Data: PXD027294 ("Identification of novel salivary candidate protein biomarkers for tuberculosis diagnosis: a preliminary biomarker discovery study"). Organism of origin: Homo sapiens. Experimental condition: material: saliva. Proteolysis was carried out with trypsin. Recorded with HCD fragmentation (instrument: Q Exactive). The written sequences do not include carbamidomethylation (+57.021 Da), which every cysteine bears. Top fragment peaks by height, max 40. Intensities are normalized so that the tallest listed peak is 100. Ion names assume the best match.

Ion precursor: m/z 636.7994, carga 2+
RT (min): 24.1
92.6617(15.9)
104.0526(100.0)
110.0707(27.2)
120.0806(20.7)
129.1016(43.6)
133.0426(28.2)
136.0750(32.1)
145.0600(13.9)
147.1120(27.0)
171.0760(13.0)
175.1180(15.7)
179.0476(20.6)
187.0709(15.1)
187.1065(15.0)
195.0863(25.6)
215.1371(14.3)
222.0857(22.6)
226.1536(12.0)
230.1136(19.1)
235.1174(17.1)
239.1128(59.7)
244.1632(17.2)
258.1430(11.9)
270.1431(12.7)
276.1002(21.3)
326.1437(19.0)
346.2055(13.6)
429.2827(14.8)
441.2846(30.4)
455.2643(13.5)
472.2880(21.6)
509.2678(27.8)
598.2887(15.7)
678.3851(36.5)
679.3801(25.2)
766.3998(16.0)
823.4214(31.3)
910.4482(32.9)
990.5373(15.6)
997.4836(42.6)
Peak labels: 104.0526 (immonium M); 129.1016 (y1-H2O); 136.0750 (immonium Y); 145.0600 (b2); 147.1120 (y1); 258.1430 (y2-NH3); 276.1002 (b3); 346.2055 (y3); 509.2678 (y4); 679.3801 (y6); 766.3998 (y7); 823.4214 (y8); 910.4482 (y9); 997.4836 (y10)
Best hit: SGMSSGSGLYAQK
Conf.: very high, 99%
Bonds covered: 9 of 12
From protein: Serpin B13 (SERPINB13, Q9UIV8)
Taxon: Homo sapiens
Precursor neutral mass: 1271.584 Da